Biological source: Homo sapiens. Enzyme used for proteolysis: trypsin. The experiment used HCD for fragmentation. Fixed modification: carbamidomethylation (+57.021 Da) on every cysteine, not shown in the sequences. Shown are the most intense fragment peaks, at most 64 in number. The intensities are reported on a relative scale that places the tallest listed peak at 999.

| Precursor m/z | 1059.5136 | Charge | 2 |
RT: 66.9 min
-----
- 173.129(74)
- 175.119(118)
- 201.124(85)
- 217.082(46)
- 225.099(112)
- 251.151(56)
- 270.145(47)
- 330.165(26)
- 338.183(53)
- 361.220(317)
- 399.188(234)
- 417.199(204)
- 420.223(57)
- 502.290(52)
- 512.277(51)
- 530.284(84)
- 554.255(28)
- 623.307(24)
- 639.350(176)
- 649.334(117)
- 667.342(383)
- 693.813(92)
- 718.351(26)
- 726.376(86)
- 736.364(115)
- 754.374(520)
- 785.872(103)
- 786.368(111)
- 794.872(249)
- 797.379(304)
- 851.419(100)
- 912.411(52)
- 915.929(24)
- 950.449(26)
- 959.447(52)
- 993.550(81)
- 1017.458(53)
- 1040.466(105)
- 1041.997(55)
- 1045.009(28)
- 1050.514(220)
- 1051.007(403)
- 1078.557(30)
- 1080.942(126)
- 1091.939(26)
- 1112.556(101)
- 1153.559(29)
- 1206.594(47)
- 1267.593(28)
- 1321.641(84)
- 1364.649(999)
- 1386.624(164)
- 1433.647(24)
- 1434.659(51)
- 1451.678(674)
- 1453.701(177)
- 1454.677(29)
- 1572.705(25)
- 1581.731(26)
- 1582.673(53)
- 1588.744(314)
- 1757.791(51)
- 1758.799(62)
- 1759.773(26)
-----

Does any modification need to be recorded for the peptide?
No, none to report.

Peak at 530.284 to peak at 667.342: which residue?
The gap comes to 137.058. The residue that fits is histidine (H), residue mass 137.059.

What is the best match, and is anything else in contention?
SLSEIHSPNIQDSSFDSVR (0.99)

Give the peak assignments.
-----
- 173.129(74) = a2
- 175.119(118) = y1
- 201.124(85) = b2
- 217.082(46) = int SE
- 225.099(112) = int HS
- 251.151(56) = int IH
- 270.145(47) = b3-H2O
- 330.165(26) = int LSE
- 338.183(53) = int IHS
- 361.220(317) = y3
- 399.188(234) = b4-H2O
- 417.199(204) = b4
- 420.223(57) = n/a
- 502.290(52) = a5
- 512.277(51) = b5-H2O
- 530.284(84) = b5
- 554.255(28) = n/a
- 623.307(24) = n/a
- 639.350(176) = a6
- 649.334(117) = b6-H2O
- 667.342(383) = b6
- 693.813(92) = n/a
- 718.351(26) = n/a
- 726.376(86) = a7
- 736.364(115) = b7-H2O
- 754.374(520) = b7
- 785.872(103) = y14-H2O²⁺
- 786.368(111) = y14-H2O²⁺ iso1
- 794.872(249) = y14²⁺
- 797.379(304) = y7
- 851.419(100) = b8
- 912.411(52) = y8
- 915.929(24) = y16²⁺
- 950.449(26) = y17-H2O²⁺
- 959.447(52) = y17²⁺
- 993.550(81) = n/a
- 1017.458(53) = n/a
- 1040.466(105) = y9
- 1041.997(55) = n/a
- 1045.009(28) = n/a
- 1050.514(220) = precursor-H2O²⁺
- 1051.007(403) = precursor-NH3²⁺
- 1078.557(30) = b10
- 1080.942(126) = n/a
- 1091.939(26) = n/a
- 1112.556(101) = n/a
- 1153.559(29) = y10
- 1206.594(47) = n/a
- 1267.593(28) = y11
- 1321.641(84) = b12
- 1364.649(999) = y12
- 1386.624(164) = n/a
- 1433.647(24) = n/a
- 1434.659(51) = y13-NH3
- 1451.678(674) = y13
- 1453.701(177) = n/a
- 1454.677(29) = n/a
- 1572.705(25) = n/a
- 1581.731(26) = n/a
- 1582.673(53) = n/a
- 1588.744(314) = y14
- 1757.791(51) = b16
- 1758.799(62) = b16 iso1
- 1759.773(26) = n/a
-----

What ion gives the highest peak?
Assignment for m/z 1364.649: y12, i.e. the last 12 residues (PNIQDSSFDSVR), charge 1+.

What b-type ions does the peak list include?
b2, b4, b5, b6, b7, b8, b10, b12 and b16.

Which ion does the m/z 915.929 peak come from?
At m/z 915.929: y16²⁺, corresponding to the last 16 residues (EIHSPNIQDSSFDSVR), charge 2+.

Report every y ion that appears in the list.
y1, y3, y7, y8, y9, y10, y11, y12, y13, y14, y16 and y17.